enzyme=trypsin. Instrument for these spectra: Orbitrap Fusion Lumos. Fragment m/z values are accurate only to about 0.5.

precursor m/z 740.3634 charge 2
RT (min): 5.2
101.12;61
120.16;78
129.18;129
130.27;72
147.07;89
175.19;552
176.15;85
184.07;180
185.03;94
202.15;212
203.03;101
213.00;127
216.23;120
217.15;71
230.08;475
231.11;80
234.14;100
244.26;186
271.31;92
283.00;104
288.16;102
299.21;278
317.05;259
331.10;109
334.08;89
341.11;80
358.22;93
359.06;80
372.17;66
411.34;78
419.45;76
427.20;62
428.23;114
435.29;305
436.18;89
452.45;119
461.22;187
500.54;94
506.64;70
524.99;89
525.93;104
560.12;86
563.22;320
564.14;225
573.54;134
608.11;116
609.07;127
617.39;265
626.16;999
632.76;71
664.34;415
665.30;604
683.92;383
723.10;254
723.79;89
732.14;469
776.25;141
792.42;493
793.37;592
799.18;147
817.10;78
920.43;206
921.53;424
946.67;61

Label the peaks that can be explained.
120.16 -> F immonium | 175.19 -> y1 | 202.15 -> a2 | 213.00 -> b2-17 | 230.08 -> b2 | 288.16 -> y2 | 317.05 -> b3 | 427.20 -> b4-18 | 435.29 -> y3 | 436.18 -> y3 13C | 560.12 -> b5 | 563.22 -> y4 | 626.16 -> y10^2 | 664.34 -> y5 | 732.14 -> precursor-17^2 | 792.42 -> y6 | 920.43 -> y7

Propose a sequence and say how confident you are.
NDSQDKQTQFLR
Confidence: 99%
Close rivals: none

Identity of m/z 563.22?
m/z 563.22 represents y4, namely the last 4 residues (QFLR), charge 1+.

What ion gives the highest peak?
The signal at m/z 626.16 is annotated y10^2: the last 10 residues (SQDKQTQFLR), charge 2+.

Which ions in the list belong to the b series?
b2, b3 and b5.

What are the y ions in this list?
y1, y2, y3, y4, y5, y6, y7 and y10.